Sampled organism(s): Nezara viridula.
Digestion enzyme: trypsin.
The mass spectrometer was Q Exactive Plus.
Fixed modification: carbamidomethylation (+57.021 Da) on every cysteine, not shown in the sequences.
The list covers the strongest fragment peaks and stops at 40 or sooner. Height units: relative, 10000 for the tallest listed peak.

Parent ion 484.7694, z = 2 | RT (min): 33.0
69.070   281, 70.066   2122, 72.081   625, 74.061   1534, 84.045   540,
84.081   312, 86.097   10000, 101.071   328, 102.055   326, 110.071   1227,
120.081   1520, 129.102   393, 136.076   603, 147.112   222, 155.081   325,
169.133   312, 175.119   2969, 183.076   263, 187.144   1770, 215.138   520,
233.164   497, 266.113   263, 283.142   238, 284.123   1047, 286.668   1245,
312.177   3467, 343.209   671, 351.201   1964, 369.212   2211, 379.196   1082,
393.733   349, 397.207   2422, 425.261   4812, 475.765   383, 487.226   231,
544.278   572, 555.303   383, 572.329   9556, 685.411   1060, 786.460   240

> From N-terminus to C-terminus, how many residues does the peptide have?
8 amino acid residues.

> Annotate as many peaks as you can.
m/z 74.06: imm(T)
m/z 84.05: a1
m/z 86.10: imm(L/I)
m/z 101.07: imm(Q)
m/z 110.07: imm(H)
m/z 120.08: imm(F)
m/z 155.08: a2
m/z 175.12: y1
m/z 183.08: b2
m/z 187.14: internal-TI-CO
m/z 215.14: internal-TI
m/z 266.11: b3-H2O
m/z 284.12: b3
m/z 286.67: y4++
m/z 312.18: y2
m/z 343.21: y5++
m/z 369.21: a4
m/z 379.20: b4-H2O
m/z 393.73: y6++
m/z 397.21: b4
m/z 425.26: y3
m/z 475.77: prec-H2O++
m/z 544.28: b5
m/z 555.30: y4-NH3
m/z 572.33: y4
m/z 685.41: y5
m/z 786.46: y6

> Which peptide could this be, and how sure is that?
1) [Gln->pyro-Glu]-QATIFLHR [high]

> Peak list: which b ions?
b2, b3, b4 and b5.

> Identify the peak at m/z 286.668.
Ion y4++ is the peak at m/z 286.668: the last 4 residues (FLHR), charge 2+.

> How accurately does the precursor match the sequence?
The m/z calculates to 484.7693, so the error is +0.3 ppm.

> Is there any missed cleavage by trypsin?
None present.